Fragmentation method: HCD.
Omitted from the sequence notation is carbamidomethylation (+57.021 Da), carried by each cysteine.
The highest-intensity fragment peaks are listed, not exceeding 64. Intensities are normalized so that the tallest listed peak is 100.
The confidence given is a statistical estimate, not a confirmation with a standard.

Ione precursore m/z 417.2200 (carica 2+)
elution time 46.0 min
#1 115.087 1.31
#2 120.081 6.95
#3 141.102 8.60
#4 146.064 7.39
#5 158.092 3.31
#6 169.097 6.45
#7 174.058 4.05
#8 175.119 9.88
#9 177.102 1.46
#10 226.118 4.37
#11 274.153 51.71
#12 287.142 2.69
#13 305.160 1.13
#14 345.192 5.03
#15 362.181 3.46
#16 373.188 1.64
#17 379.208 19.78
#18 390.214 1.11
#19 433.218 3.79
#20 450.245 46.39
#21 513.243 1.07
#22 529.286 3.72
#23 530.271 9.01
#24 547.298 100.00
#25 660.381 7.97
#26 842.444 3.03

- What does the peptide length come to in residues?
  Its length is 7 residues.

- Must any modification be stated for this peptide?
  Yes (acetylation on the N-terminus).

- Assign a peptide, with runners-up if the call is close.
  [Acetyl]-MLPAGFR
How sure: high, 99%

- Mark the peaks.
  m/z 120.081: immonium F
m/z 141.102: int(PA-CO)
m/z 146.064: a1
m/z 158.092: y1-NH3
m/z 169.097: int(PA)
m/z 174.058: b1
m/z 175.119: y1
m/z 226.118: int(PAG)
m/z 274.153: y5++
m/z 287.142: b2
m/z 305.160: y2-NH3
m/z 362.181: y3-NH3
m/z 373.188: int(PAGF)
m/z 379.208: y3
m/z 433.218: y4-NH3
m/z 450.245: y4
m/z 530.271: y5-NH3
m/z 547.298: y5
m/z 660.381: y6